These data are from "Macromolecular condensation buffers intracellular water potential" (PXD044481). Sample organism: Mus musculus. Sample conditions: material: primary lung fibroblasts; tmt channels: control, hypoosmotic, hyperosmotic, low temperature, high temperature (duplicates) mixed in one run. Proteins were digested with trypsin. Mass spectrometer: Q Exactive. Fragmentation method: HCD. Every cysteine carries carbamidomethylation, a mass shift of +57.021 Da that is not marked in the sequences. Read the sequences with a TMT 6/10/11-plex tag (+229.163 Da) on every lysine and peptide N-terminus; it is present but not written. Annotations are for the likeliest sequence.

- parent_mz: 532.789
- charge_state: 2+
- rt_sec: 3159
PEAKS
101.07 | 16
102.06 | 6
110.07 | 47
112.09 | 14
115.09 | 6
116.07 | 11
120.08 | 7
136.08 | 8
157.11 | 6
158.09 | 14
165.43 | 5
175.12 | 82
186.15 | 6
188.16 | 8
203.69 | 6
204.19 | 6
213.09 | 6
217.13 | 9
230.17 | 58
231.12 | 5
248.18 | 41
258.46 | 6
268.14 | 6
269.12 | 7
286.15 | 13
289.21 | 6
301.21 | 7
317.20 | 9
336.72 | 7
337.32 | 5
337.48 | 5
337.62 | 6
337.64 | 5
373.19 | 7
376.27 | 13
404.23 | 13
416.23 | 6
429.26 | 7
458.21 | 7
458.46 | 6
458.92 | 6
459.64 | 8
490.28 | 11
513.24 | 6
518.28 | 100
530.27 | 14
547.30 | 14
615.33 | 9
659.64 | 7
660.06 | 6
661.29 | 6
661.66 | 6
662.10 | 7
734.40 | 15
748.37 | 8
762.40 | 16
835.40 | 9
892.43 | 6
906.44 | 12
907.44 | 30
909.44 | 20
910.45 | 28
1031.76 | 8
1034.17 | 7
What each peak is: y1 +R at 175.12, y4 +PFQ at 547.30, y6 +SN at 748.37, b1 +S at 317.20, b2 +S at 404.23, b3 +N at 518.28, b4 +P at 615.33, b5 +F at 762.40, y1-H2O at 157.11, y1-NH3 at 158.09, y2-NH3 at 286.15, y4-NH3 at 530.27, a1 at 289.21, a3 at 490.28, a5 at 734.40, internal PFQ at 373.19, immonium Q at 101.07, immonium R-NH3 at 112.09, immonium F at 120.08, whole tag at 230.17
What it could be:
#1 SSNPFQR - high, 99%
Calculated mass: 1063.5613 Da
Explained intensity: 50%
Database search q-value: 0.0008
Organism: Mus musculus
Measured neutral mass: 1063.563 Da